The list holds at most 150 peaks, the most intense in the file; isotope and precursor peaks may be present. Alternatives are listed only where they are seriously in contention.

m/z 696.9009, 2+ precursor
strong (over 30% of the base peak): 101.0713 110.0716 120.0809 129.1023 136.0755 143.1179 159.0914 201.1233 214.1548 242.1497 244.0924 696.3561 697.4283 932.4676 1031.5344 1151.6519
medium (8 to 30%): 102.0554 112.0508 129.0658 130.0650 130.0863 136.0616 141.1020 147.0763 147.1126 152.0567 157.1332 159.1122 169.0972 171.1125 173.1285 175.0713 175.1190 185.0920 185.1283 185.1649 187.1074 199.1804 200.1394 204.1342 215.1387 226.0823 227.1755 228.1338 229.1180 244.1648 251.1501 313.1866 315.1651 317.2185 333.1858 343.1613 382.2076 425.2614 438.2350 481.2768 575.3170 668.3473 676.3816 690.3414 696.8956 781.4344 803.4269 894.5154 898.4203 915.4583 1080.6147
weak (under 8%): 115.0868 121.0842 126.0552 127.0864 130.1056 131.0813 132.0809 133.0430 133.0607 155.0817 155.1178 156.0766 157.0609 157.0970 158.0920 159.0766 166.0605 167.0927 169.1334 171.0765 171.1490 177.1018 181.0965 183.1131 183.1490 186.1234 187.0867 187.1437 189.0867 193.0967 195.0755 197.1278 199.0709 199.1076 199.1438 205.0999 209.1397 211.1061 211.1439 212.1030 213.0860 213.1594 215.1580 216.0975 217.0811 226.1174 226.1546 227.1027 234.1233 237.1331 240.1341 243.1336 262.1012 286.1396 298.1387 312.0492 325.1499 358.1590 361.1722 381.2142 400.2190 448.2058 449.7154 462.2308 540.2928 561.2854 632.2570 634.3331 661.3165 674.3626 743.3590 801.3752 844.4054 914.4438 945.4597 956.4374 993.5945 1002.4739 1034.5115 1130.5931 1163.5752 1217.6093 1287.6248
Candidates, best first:
- (+57.02)-ALASVLLQDHIR	0.75
Precursor neutral mass: 1391.787 Da
Fragment ions: 101.0713 -> a1; 110.0716 -> immonium H; 129.0658 -> b1; 158.0920 -> y1-NH3; 175.1190 -> y1; 214.1548 -> a2; 215.1580 -> a2 iso1; 242.1497 -> b2; 313.1866 -> b3; 382.2076 -> b4-H2O; 400.2190 -> b4; 425.2614 -> y3; 481.2768 -> b5-H2O; 540.2928 -> y4; 668.3473 -> y5; 781.4344 -> y6; 894.5154 -> y7; 1080.6147 -> y9; 1151.6519 -> y10

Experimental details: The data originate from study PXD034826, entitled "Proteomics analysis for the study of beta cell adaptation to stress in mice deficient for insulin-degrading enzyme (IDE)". The sample was prepared from Mus musculus. The sample was digested using trypsin. Acquisition instrument: timsTOF. Processing: isotope clusters collapsed and converted to charge 1; other peaks left as measured.